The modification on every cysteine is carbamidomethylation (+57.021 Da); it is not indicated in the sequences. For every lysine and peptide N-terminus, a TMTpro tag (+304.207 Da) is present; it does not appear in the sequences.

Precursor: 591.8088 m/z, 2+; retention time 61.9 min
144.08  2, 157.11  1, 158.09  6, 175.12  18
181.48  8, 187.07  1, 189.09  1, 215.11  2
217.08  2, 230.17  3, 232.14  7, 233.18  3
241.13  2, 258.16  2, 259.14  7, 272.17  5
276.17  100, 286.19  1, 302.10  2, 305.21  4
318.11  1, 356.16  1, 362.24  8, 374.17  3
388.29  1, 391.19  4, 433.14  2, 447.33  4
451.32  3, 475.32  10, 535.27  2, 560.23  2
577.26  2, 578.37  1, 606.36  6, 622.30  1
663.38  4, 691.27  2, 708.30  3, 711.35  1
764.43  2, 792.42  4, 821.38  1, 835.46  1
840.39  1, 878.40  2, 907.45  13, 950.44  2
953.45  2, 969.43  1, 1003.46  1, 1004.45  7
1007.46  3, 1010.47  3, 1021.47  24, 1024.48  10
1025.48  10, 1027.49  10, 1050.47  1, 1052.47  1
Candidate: GIMGEDTR (firm, 99%)
Modified residues: only the fixed ones; Molecular formula: C42[13C]7H84N12[15N]2O17S; Precursor error: -0.4 ppm; Bonds covered: 7 of 7; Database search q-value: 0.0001; Source protein: A-kinase anchor protein SPHKAP (Sphkap, Q6NSW3); Protein's organism: Mus musculus; Measured neutral mass: 1181.603 Da; Order not fixed by the main ion series: none
What each peak is: 157.11 is y1-H2O, 158.09 is y1-NH3, 175.12 is y1, 187.07 is int. GE, 189.09 is int. DT-CO, 217.08 is int. DT, 258.16 is y2-H2O, 259.14 is y2-NH3, 276.17 is y2, 302.10 is int. GED, 305.21 is tag ion, 318.11 is int. MGE, 362.24 is b1, 374.17 is y3-NH3, 391.19 is y3, 433.14 is int. MGED, 447.33 is a2, 475.32 is b2, 560.23 is y5-NH3, 577.26 is y5, 578.37 is a3, 606.36 is b3, 663.38 is b4, 691.27 is y6-NH3, 708.30 is y6, 764.43 is a5, 792.42 is b5, 821.38 is y7, 907.45 is b6

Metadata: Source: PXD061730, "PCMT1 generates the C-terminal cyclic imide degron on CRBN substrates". Species listed for the study: Homo sapiens and Mus musculus. Conditions of this sample: run type: fraction series; material: hippocampus; tmt channels: wild type and Crbn knockout mice (4 each); fraction: 14. The peptides come from proteins digested with trypsin. Instrument: Orbitrap Eclipse, HCD.